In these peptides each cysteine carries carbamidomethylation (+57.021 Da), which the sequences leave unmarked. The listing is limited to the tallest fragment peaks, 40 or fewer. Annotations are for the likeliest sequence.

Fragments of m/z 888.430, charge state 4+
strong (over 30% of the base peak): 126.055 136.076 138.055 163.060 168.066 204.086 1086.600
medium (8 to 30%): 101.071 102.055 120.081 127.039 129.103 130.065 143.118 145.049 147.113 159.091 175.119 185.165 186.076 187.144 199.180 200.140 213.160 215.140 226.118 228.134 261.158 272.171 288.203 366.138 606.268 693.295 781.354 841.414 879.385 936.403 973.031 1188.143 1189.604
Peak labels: nothing assigned
Leading candidate: unidentified

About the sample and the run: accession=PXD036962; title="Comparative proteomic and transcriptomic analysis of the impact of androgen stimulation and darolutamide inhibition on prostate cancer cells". Source species: Homo sapiens. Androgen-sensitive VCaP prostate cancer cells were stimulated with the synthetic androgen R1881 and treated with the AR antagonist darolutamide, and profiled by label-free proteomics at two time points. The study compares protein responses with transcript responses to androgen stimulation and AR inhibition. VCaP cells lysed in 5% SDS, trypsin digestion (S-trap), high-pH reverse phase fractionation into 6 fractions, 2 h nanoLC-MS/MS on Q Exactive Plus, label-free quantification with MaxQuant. Digested with trypsin. Setup: Q Exactive Plus, HCD.